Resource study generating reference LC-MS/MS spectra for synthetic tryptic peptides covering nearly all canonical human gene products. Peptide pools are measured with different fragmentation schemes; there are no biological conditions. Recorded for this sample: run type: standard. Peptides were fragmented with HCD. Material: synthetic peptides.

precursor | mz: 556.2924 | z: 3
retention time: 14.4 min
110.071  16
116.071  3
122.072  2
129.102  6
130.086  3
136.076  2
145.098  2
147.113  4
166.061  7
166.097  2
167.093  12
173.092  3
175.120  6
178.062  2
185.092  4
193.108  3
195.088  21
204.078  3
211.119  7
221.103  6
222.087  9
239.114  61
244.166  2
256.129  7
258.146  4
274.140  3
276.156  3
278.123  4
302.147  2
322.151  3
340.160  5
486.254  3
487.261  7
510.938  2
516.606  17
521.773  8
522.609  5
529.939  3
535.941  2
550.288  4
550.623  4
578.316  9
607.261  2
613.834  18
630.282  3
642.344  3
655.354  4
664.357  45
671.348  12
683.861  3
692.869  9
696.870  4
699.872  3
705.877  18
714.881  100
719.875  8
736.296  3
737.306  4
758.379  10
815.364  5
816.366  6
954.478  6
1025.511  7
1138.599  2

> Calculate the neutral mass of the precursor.
Subtract 1.00728 from the m/z and multiply the result by 3: 1665.855 Da.

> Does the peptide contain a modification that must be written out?
None.

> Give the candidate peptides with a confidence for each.
1) THTTALAGRSPSPASGR (prob. 0.99)

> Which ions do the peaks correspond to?
110.071: immonium H, 145.098: internal TA-CO, 173.092: internal TA, 175.120: y1, 185.092: internal SP, 211.119: a2, 221.103: b2-H2O, 239.114: b2, 256.129: internal SPA, 274.140: internal TTA, 302.147: y3-NH3, 322.151: b3-H2O, 340.160: b3, 486.254: y10²⁺, 487.261: y5, 521.773: y11²⁺, 522.609: y16³⁺, 550.288: parent-H2O³⁺, 550.623: parent-H2O³⁺+i, 578.316: y12²⁺, 613.834: y13²⁺, 655.354: y14-H2O²⁺, 664.357: y14²⁺, 671.348: y7, 705.877: y15-H2O²⁺, 714.881: y15²⁺, 758.379: y8, 954.478: y10-NH3, 1025.511: y11-NH3, 1138.599: y12-NH3